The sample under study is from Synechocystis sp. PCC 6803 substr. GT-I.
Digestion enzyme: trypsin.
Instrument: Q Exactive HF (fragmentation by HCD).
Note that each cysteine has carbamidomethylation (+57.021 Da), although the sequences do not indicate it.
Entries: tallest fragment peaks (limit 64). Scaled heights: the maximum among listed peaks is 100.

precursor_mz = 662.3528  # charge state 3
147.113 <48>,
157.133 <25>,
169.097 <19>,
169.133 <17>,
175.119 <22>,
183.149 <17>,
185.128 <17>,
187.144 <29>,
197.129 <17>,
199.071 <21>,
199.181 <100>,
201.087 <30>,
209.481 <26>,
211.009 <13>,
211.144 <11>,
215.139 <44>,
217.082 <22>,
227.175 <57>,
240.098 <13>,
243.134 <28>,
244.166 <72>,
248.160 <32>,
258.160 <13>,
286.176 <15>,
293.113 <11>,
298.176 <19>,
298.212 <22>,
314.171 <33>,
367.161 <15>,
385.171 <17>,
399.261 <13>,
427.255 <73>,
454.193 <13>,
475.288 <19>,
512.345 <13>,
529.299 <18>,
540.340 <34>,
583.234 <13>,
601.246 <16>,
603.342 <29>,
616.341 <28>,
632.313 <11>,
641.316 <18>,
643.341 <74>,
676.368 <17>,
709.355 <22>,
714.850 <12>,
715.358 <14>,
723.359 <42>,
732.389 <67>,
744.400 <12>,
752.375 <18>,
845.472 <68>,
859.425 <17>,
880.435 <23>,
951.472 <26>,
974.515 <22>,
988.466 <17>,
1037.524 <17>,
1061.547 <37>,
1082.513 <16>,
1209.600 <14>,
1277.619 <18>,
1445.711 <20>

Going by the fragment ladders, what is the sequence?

Precursor at m/z 662.3528 and 3+, hence neutral mass 1984.037 Da.

In the y series, reading runs from the C-terminus and begins at water plus a proton (19.018):
y1 147.113: +128.095 = K
y2 248.160: +101.047 = T
y4 475.288: +227.128 = possibly A + R, or L/I + N, or Q + V (order not shown)
y5 603.342: +128.054 = Q
y6 732.389: +129.047 = E
y7 845.472: +113.083 = L/I
y8 974.515: +129.043 = E
y9 1061.547: +87.032 = S
y11 1277.619: +216.072 = possibly D + T, or E + S (order not shown)
y13 1445.711: +168.092 = possibly A + P (order not shown)
Subtract the last y ion from the whole peptide (MH+): 539.33 = a gap, not read here

b-ion ladder, read starting at the N-terminus, from a single proton (1.007):
b2 227.175: +226.168 = possibly L/I + L/I
b3 298.212: +71.037 = A
b4 427.255: +129.043 = E
b5 540.340: +113.085 = L/I

The steps fix (226.168 Da)AEL(168.092 Da)(216.072 Da)SELEQ(227.128 Da)TK, where a mass stands for residues that they leave open. Any L could be I.

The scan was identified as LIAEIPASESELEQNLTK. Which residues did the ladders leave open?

226.168 Da is LI, whose residues add up to 226.168.
168.092 Da is PA, whose residues add up to 168.090.
216.072 Da is SE, whose residues add up to 216.075.
227.128 Da is NL, whose residues add up to 227.127.
Calculated mass 1984.036 Da; observed 1984.037 Da.

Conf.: firm
Identified fragments: 147.113: y1 | 157.133: int(IA-CO) | 169.097: int(PA) | 183.149: int(IP-CO) | 185.128: int(IA) | 187.144: int(LT-CO) | 197.129: int(LT-H2O) | 199.071: int(SE-H2O) | 199.181: a2 | 201.087: int(AE) | 211.144: int(IP) | 215.139: int(LT) | 217.082: int(SE) | 227.175: b2 | 248.160: y2 | 298.212: b3 | 314.171: int(IAE) | 385.171: int(PASE) | 399.261: a4 | 427.255: b4 | 475.288: y4 | 512.345: a5 | 540.340: b5 | 601.246: int(PASESE) | 603.342: y5 | 714.850: y13-NH3(2+) | 715.358: y6-NH3 | 723.359: y13(2+) | 732.389: y6 | 845.472: y7 | 974.515: y8 | 1061.547: y9 | 1277.619: y11 | 1445.711: y13
Likely also present: ELMAQDMAFIR, 2+, precursor 662.82. Ions: 175.119: y1 | 243.134: b2 | 752.375: y6 | 880.435: y7 | 951.472: y8 | 1082.513: y9